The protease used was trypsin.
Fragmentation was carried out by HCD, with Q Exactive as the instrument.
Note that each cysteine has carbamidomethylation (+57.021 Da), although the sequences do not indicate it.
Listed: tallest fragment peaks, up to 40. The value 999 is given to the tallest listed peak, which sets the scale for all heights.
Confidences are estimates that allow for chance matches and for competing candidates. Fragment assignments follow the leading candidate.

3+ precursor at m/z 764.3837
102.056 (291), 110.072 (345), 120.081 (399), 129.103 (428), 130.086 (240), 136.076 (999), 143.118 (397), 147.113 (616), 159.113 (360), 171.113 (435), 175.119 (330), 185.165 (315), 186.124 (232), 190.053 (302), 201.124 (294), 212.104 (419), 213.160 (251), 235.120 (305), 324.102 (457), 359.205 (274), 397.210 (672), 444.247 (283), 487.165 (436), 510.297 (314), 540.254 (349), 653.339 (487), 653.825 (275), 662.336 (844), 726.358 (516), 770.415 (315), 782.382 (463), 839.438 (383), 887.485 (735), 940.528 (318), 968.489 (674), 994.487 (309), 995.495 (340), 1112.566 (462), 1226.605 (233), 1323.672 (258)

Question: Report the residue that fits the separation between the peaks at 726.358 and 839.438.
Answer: A residue mass of 113.084, that of leucine or isoleucine (L/I), matches the observed gap of 113.080.

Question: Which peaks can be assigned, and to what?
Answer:
147.113  y1 +K
397.210  y3 +SY
510.297  y4 +I
770.415  y6 +M[+15.9949]I
940.528  y8 +GL
1112.566  y10 +GD
1226.605  y11 +N
1323.672  y12 +P
662.336  y12 2+
726.358  b7
839.438  b8 +I
968.489  b9 +E
129.103  y1-H2O
130.086  y1-NH3
653.339  y12-H2O 2+
653.825  y12-NH3 2+
995.495  y18-H2O 2+
159.113  a2
143.118  int. GL-CO
171.113  int. GL
201.124  int. IS
212.104  int. PN
235.120  int. PH
102.056  imm E
110.072  imm H
136.076  imm Y

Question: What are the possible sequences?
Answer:
* SVPHYAAIEPNGDGLM[+15.9949]IISYK (prob. 98%)

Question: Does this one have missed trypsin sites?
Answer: No, none.

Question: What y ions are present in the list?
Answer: y1, y3, y4, y6, y8, y10, y11 and y12.